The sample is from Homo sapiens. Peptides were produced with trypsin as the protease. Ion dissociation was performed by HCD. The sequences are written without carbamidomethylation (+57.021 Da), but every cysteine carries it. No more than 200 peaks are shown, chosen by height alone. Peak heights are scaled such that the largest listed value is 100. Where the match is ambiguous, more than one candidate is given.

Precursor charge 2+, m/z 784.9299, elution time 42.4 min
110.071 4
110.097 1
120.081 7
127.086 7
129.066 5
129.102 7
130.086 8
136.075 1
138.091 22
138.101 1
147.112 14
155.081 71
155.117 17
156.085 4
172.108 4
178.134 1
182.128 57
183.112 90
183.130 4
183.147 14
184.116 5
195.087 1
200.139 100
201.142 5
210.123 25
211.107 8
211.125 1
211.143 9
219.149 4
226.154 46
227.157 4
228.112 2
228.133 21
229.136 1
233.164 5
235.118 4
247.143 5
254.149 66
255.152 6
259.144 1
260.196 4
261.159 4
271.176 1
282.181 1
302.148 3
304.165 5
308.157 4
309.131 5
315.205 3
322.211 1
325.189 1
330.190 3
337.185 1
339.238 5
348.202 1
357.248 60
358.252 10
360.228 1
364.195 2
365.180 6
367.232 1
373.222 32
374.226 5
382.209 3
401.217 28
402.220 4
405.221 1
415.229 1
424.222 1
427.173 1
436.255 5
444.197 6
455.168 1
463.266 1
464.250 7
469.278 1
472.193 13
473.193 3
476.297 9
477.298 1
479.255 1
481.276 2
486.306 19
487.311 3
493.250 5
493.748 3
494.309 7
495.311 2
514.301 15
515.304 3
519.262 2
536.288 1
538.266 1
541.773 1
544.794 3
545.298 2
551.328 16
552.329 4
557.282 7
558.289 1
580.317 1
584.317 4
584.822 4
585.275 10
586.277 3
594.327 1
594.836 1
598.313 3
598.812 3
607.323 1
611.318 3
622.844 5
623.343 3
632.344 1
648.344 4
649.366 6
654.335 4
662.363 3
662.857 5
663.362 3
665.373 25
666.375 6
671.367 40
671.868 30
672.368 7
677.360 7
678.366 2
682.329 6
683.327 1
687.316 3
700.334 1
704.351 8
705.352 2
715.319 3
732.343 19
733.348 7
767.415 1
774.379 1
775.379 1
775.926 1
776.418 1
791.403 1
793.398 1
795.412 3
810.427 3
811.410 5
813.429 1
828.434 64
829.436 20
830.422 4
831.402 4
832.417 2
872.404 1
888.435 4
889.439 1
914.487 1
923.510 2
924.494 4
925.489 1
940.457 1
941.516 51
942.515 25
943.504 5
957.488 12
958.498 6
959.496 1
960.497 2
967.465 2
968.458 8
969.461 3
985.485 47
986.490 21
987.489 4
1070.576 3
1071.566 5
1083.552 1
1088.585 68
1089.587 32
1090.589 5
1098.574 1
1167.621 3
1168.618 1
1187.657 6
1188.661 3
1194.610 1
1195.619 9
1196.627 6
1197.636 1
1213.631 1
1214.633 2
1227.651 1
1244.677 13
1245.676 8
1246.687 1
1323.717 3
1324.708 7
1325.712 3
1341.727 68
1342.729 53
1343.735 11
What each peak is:
110.071,immonium H
120.081,immonium F
127.086,int PG-CO
129.102,y1-H2O+
130.086,y1-NH3+
136.075,immonium Y
147.112,y1+
155.081,int PG
156.085,int PG iso1
183.147,int PI-CO
195.087,int GH
200.139,a2+
201.142,a2+ iso1
210.123,b2-H2O+
211.107,b2-NH3+
211.125,b2-H2O+ iso1
211.143,int PI
219.149,int VF-CO
228.133,b2+
229.136,b2+ iso1
233.164,int FL-CO
235.118,int HP
247.143,int VF
254.149,int VPG
255.152,int VPG iso1
260.196,y2+
261.159,int FL
304.165,int GVF
308.157,b3-NH3+
309.131,int NGH
325.189,b3+
339.238,y3-H2O+
348.202,int HPI
357.248,y3+
358.252,y3+ iso1
360.228,int VFL
364.195,b4-H2O+
365.180,b4-NH3+
382.209,b4+
401.217,int PGVF
402.220,int PGVF iso1
405.221,int GHPI
424.222,int FLY
463.266,b5-H2O+
464.250,b5-NH3+
472.193,int YNGH
473.193,int YNGH iso1
476.297,y4-H2O+
477.298,y4-H2O+ iso1
481.276,b5+
494.309,y4+
495.311,y4+ iso1
514.301,int PGVFL
515.304,int PGVFL iso1
536.288,y9-NH3++
538.266,int FLYN
544.794,y9++
545.298,y9++ iso1
551.328,y5+
552.329,y5+ iso1
594.327,y10++
611.318,b6-NH3+
622.844,y11++
623.343,y11++ iso1
648.344,y6-NH3+
662.857,y12-NH3++
663.362,y12-NH3++ iso1
665.373,y6+
666.375,y6+ iso1
671.367,y12++
671.868,y12++ iso1
672.368,y12++ iso2
677.360,int PGVFLY
678.366,int PGVFLY iso1
775.926,prec-H2O++
776.418,prec-NH3++
811.410,y7-NH3+
828.434,y7+
829.436,y7+ iso1
924.494,y8-NH3+
941.516,y8+
942.515,y8+ iso1
1071.566,y9-NH3+
1088.585,y9+
1089.587,y9+ iso1
1090.589,y9+ iso2
1187.657,y10+
1188.661,y10+ iso1
1194.610,b11-H2O+
1227.651,y11-NH3+
1244.677,y11+
1245.676,y11+ iso1
1246.687,y11+ iso2
1324.708,y12-NH3+
1325.712,y12-NH3+ iso1
1341.727,y12+
1342.729,y12+ iso1
1343.735,y12+ iso2
Best hit: QVPGVFLYNGHPIK (confident)
Molecular formula: C75H113N19O18
Calculated mass: 1567.8511 Da
Error: -3.7 ppm
From protein: CST complex subunit STN1 (STN1, Q9H668)
Location: 42-55
Measured neutral mass: 1567.845 Da
Order taken from the database: Q1-V2